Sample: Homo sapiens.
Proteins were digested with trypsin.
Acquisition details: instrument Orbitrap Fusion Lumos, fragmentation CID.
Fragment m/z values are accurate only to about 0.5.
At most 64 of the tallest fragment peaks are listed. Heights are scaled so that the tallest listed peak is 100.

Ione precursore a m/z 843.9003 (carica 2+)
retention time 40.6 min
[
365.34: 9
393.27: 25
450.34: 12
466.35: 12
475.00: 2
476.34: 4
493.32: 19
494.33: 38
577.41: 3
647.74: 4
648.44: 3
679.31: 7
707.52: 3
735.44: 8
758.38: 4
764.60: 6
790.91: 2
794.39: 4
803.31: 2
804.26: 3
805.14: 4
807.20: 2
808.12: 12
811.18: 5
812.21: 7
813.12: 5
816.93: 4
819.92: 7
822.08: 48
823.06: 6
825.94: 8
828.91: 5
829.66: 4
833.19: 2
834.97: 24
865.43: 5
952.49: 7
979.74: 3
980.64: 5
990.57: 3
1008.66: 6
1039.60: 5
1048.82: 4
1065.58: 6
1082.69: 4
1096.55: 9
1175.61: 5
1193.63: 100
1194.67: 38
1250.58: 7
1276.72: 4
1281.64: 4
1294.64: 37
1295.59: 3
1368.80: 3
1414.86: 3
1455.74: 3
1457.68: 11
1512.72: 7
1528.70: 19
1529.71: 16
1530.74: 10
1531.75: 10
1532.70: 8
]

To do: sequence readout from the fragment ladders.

Converting the precursor at m/z 843.9003 (2+) to neutral mass gives 1685.786 Da.

From the C-terminus, the y series, with water plus one proton (19.018) as its origin:
y? 493.32: +474.30 = residues left unassigned
y? 679.31: +185.99 = perhaps W, or A + D, or E + G, or S + V (order unknown)
y? 865.43: +186.12 = W
y? 952.49: +87.06 = S
y? 1039.60: +87.11 = S
y? 1096.55: +56.95 = G
y? 1193.63: +97.08 = P
y? 1294.64: +101.01 = T
MH+ exceeds the last y ion by 392.15, corresponding to Y with the terminal +229.16

b fragments, read from the N-terminus, starting with one proton (1.007):
b1 393.27: +392.26 = Y with the terminal +229.16
b2 494.33: +101.06 = T
b4 648.44: +154.11 = perhaps G + P (order unknown)
b5 735.44: +87.00 = S
b7 1008.66: +273.22 = perhaps C(+57.02) + L/I, or S + W (order unknown)
b8 1065.58: +56.92 = G
b10 1281.64: +216.06 = perhaps D + T, or E + S (order unknown)
b11 1368.80: +87.16 = S
b12 1455.74: +86.94 = S
b13 1512.72: +56.98 = G
Between the last b ion and the whole peptide (MH+ - H2O): 156.06 = R

Given the precursor mass, the b ion at 1065.58 and the y ion at 493.32 break bonds that are 128.90 apart: E
Given the precursor mass, the b ion at 1281.64 and the y ion at 493.32 break bonds that are 87.16 apart: S

With a calculated mass of 1685.785 Da, (tmt)-YTPGSSWGESSSGR is the matched peptide.

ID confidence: 99%
Interpreted peaks:
493.32: y5
679.31: y7
865.43: y8
952.49: y9
1039.60: y10
1096.55: y11
1193.63: y12
1294.64: y13
393.27: b1
494.33: b2
648.44: b4
735.44: b5
1008.66: b7
1065.58: b8
1281.64: b10
1368.80: b11
1455.74: b12
1512.72: b13
1175.61: y12-H2O
990.57: b7-H2O
365.34: a1
466.35: a2
707.52: a5
794.39: a6
980.64: a7
834.97: prec-H2O^2+
1295.59: y13 isotope